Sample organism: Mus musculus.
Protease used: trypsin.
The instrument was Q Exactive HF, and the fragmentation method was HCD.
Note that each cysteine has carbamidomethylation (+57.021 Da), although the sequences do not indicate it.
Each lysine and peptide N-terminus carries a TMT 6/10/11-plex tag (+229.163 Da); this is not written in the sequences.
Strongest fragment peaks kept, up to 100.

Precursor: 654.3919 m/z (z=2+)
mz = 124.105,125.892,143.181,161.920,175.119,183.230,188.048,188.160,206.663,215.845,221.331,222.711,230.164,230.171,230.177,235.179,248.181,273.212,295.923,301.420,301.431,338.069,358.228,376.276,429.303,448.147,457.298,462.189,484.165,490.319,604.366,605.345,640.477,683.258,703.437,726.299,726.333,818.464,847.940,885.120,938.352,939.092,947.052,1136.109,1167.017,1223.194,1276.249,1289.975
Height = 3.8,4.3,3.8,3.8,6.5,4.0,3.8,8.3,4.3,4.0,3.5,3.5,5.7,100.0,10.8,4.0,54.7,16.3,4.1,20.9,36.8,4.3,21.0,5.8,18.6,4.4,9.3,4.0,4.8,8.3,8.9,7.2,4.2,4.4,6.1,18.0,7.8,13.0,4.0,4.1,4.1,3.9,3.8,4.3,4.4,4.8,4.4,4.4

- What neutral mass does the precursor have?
  First m/z − 1.00728, then × 2: 1306.769 Da.

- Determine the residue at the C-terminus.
  Lysine (K).

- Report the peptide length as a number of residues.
  The peptide is 8 residues long.

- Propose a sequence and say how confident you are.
  AGVFVDNK
Assignment confidence: 98%
Close rivals: n/a

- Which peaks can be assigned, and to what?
  230.171,tag ion
273.212,a1
358.228,b2
376.276,y1
429.303,a3
457.298,b3
490.319,y2
604.366,b4
605.345,y3
703.437,b5
818.464,b6

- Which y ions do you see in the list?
  y1, y2 and y3.

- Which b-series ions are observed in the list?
  b2, b3, b4, b5 and b6.

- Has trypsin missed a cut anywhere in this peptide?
  None were missed.

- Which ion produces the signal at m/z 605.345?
  Peak at m/z 605.345, assigned y3: the last 3 residues (DNK), charge 1+.